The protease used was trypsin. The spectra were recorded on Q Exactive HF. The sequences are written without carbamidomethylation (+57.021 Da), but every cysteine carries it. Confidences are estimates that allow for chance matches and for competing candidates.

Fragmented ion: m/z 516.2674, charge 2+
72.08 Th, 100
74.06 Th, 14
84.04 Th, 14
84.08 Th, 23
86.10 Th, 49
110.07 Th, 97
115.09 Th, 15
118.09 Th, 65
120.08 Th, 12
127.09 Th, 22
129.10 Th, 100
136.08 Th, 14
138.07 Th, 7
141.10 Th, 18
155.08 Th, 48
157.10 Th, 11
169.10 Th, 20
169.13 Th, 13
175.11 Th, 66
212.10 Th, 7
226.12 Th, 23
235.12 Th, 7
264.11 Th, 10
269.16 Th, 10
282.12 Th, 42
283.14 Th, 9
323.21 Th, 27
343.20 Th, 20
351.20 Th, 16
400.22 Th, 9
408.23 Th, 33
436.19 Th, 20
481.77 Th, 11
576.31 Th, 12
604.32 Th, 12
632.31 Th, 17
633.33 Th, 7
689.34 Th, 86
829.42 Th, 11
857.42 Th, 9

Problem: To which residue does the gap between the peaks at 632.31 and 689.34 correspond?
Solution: Observed difference: 57.03. Matching residue: glycine (G). Residue mass: 57.02.

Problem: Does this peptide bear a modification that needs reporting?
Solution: None.

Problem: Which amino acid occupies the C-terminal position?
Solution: V, that is, valine.

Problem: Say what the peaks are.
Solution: 72.08: imm. V; 110.07: imm. H; 118.09: y(1); 127.09: internal PG-CO; 141.10: internal PA-CO; 155.08: internal PG; 157.10: y(2)-H2O; 169.10: internal PA; 175.11: y(2); 226.12: internal GPA; 235.12: internal HP; 264.11: b(3)-H2O; 282.12: b(3); 283.14: internal GPAG; 343.20: y(4); 351.20: internal PGPV; 400.22: y(5); 408.23: internal PGPVG; 436.19: b(5); 604.32: a(7); 632.31: b(7); 689.34: b(8)

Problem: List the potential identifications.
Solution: SGHPGPVGPAGV [99%]

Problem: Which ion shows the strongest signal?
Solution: m/z 72.08 is due to imm. V, that is, the immonium ion of valine.

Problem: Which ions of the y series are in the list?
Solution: y1, y2, y4 and y5.

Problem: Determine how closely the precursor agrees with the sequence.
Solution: Calculated m/z 516.2671 implies an error of +0.6 ppm.